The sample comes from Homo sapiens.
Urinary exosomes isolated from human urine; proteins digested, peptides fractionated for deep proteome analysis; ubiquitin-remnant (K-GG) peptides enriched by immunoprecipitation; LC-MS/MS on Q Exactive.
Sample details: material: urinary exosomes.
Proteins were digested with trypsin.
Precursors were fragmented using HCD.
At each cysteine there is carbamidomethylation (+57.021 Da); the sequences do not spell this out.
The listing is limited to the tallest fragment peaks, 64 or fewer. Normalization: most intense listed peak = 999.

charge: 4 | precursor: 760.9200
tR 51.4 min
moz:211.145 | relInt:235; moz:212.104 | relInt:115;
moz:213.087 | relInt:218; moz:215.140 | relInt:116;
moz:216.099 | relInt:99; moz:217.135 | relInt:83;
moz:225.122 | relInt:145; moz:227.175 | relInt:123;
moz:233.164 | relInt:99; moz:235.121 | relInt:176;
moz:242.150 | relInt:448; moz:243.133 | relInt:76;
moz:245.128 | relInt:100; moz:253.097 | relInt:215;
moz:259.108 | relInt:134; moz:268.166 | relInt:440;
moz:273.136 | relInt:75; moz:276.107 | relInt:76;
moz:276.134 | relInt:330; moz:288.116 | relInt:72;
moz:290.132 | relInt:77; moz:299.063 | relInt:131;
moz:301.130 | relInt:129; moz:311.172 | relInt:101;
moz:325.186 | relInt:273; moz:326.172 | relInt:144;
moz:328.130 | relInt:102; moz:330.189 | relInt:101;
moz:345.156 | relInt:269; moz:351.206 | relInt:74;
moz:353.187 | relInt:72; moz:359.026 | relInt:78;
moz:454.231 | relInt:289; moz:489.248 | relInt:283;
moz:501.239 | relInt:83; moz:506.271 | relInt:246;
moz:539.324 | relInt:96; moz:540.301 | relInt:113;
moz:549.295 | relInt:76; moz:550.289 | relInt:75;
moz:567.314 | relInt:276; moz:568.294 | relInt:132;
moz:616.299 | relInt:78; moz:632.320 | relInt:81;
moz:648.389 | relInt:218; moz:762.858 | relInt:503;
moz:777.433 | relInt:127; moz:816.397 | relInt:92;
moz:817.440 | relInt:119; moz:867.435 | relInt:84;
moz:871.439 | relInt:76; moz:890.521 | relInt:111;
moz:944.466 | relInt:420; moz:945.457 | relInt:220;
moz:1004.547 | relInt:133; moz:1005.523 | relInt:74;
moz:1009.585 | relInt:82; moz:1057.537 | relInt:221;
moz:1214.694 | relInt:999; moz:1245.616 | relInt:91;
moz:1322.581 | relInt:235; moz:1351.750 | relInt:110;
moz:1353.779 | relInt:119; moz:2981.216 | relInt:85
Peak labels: 648.389 = y5 | 777.433 = y6 | 890.521 = y7 | 1004.547 = y8 | 1214.694 = y10 | 1351.750 = y11 | 539.324 = b5
Proposed peptides:
1. TVIQPGIYHPDIQ[Deamidated]LLHPINLEFLVNR, 0.55
2. TVIQ[Deamidated]PGIYHPDIQLLHPINLEFLVNR, 0.20
3. TVIQPGIYHPDIQLLHPINLEFLVNR via the M+1 peak, 0.15
Species: Homo sapiens